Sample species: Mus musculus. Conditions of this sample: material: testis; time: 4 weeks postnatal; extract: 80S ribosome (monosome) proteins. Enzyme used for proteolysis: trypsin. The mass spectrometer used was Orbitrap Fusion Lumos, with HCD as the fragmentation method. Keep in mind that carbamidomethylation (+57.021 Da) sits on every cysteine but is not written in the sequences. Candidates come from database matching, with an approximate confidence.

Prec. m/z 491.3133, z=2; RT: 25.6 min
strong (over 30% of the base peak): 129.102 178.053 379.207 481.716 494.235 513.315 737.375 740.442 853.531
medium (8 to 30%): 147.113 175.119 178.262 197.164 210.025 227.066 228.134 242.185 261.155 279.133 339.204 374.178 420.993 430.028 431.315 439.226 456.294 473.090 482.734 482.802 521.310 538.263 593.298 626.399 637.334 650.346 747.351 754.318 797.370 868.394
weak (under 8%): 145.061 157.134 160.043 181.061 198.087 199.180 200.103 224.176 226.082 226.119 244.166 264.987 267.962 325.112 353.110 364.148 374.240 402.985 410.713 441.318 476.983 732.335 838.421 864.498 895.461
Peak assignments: y1 +R (175.119); y4 +PAI (456.294); y5 +G (513.315); y6 +I (626.399); y7 +N (740.442); y8 +L (853.531); b2 +KL (242.185); b2-H2O (224.176); b3-NH3 (339.204); prec-NH3^2 (482.802); int(GPA) (226.119)
Likeliest peptide: KLNIGPAIR
Estimated confidence: 99%
Alternative assignments: nothing close
Calculated mass: 980.6131 Da
Precursor mass error: -1.1 ppm
Explained intensity: 32%
Bond coverage: 6 of 8
Organism: Mus musculus
Residues whose order the peaks leave open: P6-I8